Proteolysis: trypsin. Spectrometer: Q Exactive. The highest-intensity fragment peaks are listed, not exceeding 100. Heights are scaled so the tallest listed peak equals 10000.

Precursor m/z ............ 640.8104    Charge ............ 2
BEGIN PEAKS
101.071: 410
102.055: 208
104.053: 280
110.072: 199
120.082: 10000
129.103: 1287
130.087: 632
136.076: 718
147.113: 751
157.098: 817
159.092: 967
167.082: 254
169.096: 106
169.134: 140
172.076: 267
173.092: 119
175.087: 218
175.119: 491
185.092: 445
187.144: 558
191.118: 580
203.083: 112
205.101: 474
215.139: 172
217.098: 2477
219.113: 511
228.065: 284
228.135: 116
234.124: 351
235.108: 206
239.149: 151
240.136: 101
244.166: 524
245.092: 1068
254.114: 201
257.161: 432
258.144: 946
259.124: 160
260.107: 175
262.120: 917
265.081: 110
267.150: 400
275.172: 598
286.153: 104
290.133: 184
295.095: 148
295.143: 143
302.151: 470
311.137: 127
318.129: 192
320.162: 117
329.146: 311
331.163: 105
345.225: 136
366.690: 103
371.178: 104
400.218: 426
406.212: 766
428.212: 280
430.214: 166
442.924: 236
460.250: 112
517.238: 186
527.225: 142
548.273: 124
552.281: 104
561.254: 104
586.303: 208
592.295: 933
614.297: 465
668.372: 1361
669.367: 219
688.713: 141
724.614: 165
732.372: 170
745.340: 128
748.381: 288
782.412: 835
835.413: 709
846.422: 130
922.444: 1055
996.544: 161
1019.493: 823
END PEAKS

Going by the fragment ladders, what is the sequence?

Given a precursor m/z of 640.8104 and a charge of 2+, the neutral mass equals 1279.606 Da.

y series, C-terminal end first, starting from the mass of water plus a proton (19.018):
y1 147.113: +128.095 = K
y2 275.172: +128.059 = Q
y3 406.212: +131.040 = M
y4 592.295: +186.083 = W
y(n) 748.381: +156.086 = a gap that could be R, or G + V
y(n) 835.413: +87.032 = S
y(n) 922.444: +87.031 = S
y(n) 1019.493: +97.049 = P
Beyond the last y ion, up to the whole peptide (MH+): 261.12 = a gap that could be F + N

These singly charged ions give only part of the sequence: [261.12]PSS[156.086]WMQK.

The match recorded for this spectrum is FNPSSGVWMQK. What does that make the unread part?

- FN: calculated 261.111, observed 261.12
- GV: calculated 156.090, observed 156.086
The whole peptide comes to 1279.602 Da, against 1279.606 measured.

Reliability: 99%
Fragment ions: {"Imm-Q": 101.071, "Imm-M": 104.053, "Imm-F": 120.082, "y1-H2O": 129.103, "y1-NH3": 130.087, "y1": 147.113, "internal-GV": 157.098, "Imm-W": 159.092, "internal-PS-H2O": 167.082, "internal-PS": 185.092, "a2": 234.124, "b2-NH3": 245.092, "y2-H2O": 257.161, "y2-NH3": 258.144, "internal-MQ": 260.107, "b2": 262.120, "y2": 275.172, "internal-VW": 286.153, "internal-WM-CO": 290.133, "internal-WM": 318.129, "internal-PSSG": 329.146, "internal-SSGV": 331.163, "y3": 406.212, "internal-PSSGV": 428.212, "y4": 592.295, "internal-PSSGVW": 614.297, "y6": 748.381, "y7": 835.413, "y8": 922.444, "y9": 1019.493}